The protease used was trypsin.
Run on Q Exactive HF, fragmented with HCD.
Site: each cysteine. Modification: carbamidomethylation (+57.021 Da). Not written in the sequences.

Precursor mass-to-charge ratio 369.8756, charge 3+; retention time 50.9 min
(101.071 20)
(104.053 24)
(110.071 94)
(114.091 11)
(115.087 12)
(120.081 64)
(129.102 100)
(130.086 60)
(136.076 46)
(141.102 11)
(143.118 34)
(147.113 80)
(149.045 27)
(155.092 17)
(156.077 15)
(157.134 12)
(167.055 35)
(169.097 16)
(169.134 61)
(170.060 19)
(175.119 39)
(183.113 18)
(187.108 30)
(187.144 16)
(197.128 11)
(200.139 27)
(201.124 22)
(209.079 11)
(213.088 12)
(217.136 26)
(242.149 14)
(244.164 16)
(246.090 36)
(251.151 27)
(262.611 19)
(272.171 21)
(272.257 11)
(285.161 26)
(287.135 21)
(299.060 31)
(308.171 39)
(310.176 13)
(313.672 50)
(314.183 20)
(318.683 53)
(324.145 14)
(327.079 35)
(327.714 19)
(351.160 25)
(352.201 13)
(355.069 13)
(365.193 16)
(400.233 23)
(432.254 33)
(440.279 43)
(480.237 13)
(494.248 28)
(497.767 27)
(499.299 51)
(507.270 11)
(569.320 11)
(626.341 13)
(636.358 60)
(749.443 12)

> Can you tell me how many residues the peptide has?
Its length is 9 residues.

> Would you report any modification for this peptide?
Negative.

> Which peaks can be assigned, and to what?
175.12: y(1); 272.17: y(2); 400.23: y(3); 499.30: y(4); 636.36: y(5); 318.68: y(5) 2+; 749.44: y(6); 497.77: y(8) 2+; 217.14: a(2); 365.19: int(NIH); 101.07: immonium Q; 104.05: immonium M; 110.07: immonium H

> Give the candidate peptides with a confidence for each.
  LMNIHVQPR - 0.99

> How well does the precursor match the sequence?
We calculate m/z 369.8746, so the error is +2.8 ppm.

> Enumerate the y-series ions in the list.
y1, y2, y3, y4, y5, y6 and y8.

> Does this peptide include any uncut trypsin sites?
It has none.

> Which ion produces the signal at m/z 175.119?
At m/z 175.119 the ion is y(1), which denotes the last residue (R), charge 1+.